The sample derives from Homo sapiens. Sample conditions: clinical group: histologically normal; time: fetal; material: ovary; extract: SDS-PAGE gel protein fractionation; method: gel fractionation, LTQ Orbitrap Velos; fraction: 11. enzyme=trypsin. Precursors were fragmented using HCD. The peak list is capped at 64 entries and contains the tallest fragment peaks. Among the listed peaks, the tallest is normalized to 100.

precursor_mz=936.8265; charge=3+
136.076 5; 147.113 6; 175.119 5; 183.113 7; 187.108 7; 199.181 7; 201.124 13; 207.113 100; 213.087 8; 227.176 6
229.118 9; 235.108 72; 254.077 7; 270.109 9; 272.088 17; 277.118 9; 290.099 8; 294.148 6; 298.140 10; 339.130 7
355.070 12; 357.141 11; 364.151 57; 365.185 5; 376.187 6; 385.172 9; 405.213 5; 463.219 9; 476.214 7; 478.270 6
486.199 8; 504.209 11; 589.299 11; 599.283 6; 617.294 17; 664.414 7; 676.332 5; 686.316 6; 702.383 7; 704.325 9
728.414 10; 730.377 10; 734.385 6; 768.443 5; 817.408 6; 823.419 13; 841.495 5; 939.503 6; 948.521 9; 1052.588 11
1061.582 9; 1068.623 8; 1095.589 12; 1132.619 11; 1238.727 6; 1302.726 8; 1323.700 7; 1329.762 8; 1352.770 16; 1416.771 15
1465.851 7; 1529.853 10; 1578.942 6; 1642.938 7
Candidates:
1. SFEVSPDGSFLLINGIAGYLHLLAM(ox)K (0.99)
Modified residues: oxidation on M25
Molecular formula: C130H202N30O37S
Precursor mass error: +0.3 ppm
Observed mass: 2807.458 Da
Matched peaks: 207.113 a(2) | 235.108 b(2) | 364.151 b(3) | 617.294 int. PDGSFL | 1352.770 y(13)-CH4SO | 1416.771 y(13) | 201.124 int. EV-CO | 1132.619 y(10) | 357.141 int. SPDG | 504.209 int. PDGSF | 728.414 y(6) | 1529.853 y(14) | 463.219 b(4) | 270.109 int. PDG | 1061.582 y(9) | 229.118 int. EV | 277.118 y(2)-NH3 | 1302.726 y(12) | 1068.623 y(10)-CH4SO | 213.087 int. PD | 1465.851 y(14)-CH4SO | 1642.938 y(15) | 664.414 y(6)-CH4SO | 199.181 int. LL-CO | 187.108 int. VS | 1578.942 y(15)-CH4SO | 294.148 y(2) | 376.187 int. FEV | 147.113 y(1) | 478.270 y(4) | 227.176 int. LL | 1238.727 y(12)-CH4SO | 405.213 int. GSFL | 365.185 y(3) | 841.495 y(7) | 136.076 immonium Y